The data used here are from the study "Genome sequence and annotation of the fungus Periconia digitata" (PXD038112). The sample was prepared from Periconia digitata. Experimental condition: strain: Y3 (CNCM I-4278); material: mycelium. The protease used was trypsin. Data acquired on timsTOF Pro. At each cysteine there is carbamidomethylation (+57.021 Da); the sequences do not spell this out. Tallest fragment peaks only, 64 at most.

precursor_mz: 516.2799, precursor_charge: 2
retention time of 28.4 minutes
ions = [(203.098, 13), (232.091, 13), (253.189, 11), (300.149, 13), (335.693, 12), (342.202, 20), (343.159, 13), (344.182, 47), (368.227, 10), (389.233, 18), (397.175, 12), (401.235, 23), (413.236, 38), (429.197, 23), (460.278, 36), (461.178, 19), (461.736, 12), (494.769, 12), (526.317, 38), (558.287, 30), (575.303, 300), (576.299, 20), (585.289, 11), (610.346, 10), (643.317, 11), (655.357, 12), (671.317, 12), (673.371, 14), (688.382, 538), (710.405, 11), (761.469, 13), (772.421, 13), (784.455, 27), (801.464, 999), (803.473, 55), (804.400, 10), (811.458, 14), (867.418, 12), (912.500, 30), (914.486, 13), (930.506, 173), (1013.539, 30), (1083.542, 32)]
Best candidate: TELLDAIEK
Est. probability: 99%
Elemental formula: C45H78N10O17 | Theoretical neutral mass: 1030.5546 Da | Mass error: -9.1 ppm | Cleavages seen: 6 of 8 | Taxon: Periconia digitata | Stretches of unproven order: I7-K9
Peak assignments:
203.10	a2
335.69	y6-H2O 2+
342.20	int LLD
344.18	b3
389.23	y3
401.24	y7 2+
413.24	int LLDA
429.20	int DAIE
460.28	y4
558.29	y5-NH3
575.30	y5
643.32	b6
688.38	y6
784.46	y7-NH3
801.46	y7
912.50	y8-H2O
930.51	y8